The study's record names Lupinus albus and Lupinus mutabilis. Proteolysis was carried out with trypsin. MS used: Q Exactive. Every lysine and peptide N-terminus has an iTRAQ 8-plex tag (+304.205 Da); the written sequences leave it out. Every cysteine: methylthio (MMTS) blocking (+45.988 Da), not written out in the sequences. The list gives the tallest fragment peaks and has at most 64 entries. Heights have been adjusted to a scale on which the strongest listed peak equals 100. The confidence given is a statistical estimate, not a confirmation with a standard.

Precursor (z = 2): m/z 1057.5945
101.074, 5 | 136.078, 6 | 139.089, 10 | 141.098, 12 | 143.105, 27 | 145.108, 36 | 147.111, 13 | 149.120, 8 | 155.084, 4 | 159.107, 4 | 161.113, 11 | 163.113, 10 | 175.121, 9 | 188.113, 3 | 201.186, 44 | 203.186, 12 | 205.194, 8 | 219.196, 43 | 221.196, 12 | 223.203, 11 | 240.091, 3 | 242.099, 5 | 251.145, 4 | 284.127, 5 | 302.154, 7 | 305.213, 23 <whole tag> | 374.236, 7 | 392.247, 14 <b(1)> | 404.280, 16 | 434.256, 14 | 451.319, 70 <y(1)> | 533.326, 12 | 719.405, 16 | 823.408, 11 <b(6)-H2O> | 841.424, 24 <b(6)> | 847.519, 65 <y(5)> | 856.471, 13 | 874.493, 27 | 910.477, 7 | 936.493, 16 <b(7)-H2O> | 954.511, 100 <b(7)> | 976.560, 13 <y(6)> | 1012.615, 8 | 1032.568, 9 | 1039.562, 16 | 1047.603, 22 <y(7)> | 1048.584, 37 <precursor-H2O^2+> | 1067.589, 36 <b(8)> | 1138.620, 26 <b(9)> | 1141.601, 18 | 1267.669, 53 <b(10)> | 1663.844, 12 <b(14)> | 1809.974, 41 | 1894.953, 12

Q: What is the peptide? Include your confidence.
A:
#1 SSSSSTLIAEPEGIK [0.95]

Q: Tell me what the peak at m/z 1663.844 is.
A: The identity of the m/z 1663.844 peak is b(14): the first 14 residues (SSSSSTLIAEPEGI), charge 1+.

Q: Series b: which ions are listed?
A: b1, b6, b7, b8, b9, b10 and b14.